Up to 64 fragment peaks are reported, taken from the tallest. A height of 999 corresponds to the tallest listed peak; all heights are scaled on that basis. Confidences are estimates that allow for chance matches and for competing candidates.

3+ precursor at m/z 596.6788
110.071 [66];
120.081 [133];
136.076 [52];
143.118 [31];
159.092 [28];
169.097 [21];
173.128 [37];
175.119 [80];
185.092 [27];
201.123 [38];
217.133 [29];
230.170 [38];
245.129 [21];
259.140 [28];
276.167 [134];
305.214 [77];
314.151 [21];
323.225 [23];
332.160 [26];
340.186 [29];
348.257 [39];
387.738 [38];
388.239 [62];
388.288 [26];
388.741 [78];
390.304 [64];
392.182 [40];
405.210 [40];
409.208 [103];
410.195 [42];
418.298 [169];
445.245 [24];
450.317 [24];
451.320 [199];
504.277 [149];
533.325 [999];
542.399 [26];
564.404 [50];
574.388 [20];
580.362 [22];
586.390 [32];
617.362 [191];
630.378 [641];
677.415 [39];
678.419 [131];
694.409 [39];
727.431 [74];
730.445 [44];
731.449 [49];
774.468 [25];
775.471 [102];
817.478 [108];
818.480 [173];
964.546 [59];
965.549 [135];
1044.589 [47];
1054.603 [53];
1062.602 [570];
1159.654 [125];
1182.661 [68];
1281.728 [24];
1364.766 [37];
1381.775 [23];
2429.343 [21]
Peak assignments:
mz,ion
120.081,imm. F
173.128,int(SL-CO)
175.119,y1
201.123,int(SL)
217.133,int(PF-CO)
245.129,int(PF)
259.140,y2-NH3
276.167,y2
305.214,whole tag
314.151,int(PFS-H2O)
332.160,int(PFS)
390.304,a1
405.210,y3
418.298,b1
445.245,int(PFSL)
504.277,y4
533.325,b2
617.362,y5
630.378,b3
727.431,b4
730.445,y6
817.478,y7
964.546,y8
Best candidate: (+304.21)-LDPPPFSLIVETR
ID confidence: very high, 99%
Mods: a TMTpro tag on the N-terminus | Formula: C77[13C]7H135N17[15N]2O23 | Precursor mass error: -0.4 ppm | Matched intensity: 53% | Cleavages seen: 12 of 12 | From protein: Synaptojanin-1 (Synj1, Q62910) | Location: 13-25 | Taxon: Rattus norvegicus | Precursor neutral mass: 1787.015 Da

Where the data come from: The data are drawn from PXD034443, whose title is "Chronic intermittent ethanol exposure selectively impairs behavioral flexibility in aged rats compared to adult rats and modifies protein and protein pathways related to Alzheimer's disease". Sample from Rattus norvegicus. Sample details: material: hippocampus; time: young adult (8 weeks old at start); tmt mix: ethanol gavage and water gavage rats; fraction: 8. Proteolysis was carried out with trypsin. The instrument was Q Exactive HF.